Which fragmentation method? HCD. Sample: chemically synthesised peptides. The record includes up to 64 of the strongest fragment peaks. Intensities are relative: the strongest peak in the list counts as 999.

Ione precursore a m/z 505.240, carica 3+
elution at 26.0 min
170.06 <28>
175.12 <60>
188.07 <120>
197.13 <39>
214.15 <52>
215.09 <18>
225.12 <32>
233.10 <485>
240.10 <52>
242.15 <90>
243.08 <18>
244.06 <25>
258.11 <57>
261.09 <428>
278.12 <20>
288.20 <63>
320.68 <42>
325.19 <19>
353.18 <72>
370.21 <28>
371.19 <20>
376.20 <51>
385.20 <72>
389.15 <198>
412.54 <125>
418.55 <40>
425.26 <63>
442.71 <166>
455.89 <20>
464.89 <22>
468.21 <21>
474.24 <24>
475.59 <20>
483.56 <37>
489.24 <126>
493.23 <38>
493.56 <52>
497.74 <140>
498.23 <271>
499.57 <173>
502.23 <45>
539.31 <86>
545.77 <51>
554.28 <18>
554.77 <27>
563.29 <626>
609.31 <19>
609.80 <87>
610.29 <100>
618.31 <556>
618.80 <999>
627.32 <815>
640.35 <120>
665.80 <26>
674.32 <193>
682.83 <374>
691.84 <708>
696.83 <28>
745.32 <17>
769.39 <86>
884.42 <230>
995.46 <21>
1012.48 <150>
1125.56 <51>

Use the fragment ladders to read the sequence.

The precursor appears at m/z 505.240 with charge 3+; its neutral mass is 1512.698 Da.

Starting from water plus a proton (19.018), the y series reads from the C-terminus:
y1 175.12: +156.10 = R
y2 288.20: +113.08 = L/I
y3 425.26: +137.06 = H
y4 539.31: +114.05 = N
y5 640.35: +101.04 = T
y6 769.39: +129.04 = E
y7 884.42: +115.03 = D
y8 1012.48: +128.06 = Q
y9 1125.56: +113.08 = L/I
What is left from the last y ion to MH+: 388.15 = a stretch of undetermined residues

The b ladder begins at 1.007 (a proton) and is read from the N-terminus:
b2 261.09: +260.08 = maybe E + M; order not shown
b3 389.15: +128.06 = Q
b4 502.23: +113.08 = L/I
b6 745.32: +243.09 = maybe D + Q, or E + N, or G + W; order not shown

So far the sequence reads {260.08}QLQDETNHLR, with masses in place of the unread parts. Leu and Ile weigh the same, so both are written L.

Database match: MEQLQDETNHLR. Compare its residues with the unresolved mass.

The gap of 260.08 is ME, calculated 260.083.
The peptide's calculated mass is 1512.699 Da.

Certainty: very strong
Ion assignments: y1+ at 175.12, y2+ at 288.20, y3+ at 425.26, y4+ at 539.31, y5+ at 640.35, y5++ at 320.68, y6+ at 769.39, y6++ at 385.20, y7+ at 884.42, y7++ at 442.71, y8+ at 1012.48, y9+ at 1125.56, y9++ at 563.29, y10++ at 627.32, y10+++ at 418.55, y11++ at 691.84, b2+ at 261.09, b3+ at 389.15, b4+ at 502.23, b6+ at 745.32, y6-H2O++ at 376.20, y8-NH3+ at 995.46, y8-H2O++ at 497.74, y8-NH3++ at 498.23, y9-H2O++ at 554.28, y9-NH3++ at 554.77, y10-H2O++ at 618.31, y10-NH3++ at 618.80, y11-H2O++ at 682.83, b2-H2O+ at 243.08, a2+ at 233.10, a4+ at 474.24, precursor-NH3+++ at 499.57, internal QL-CO at 214.15, internal EQ-H2O at 240.10, internal QL at 242.15, internal EQ at 258.11, internal EQL-H2O at 353.18, internal QLQ at 370.21, internal EQL at 371.19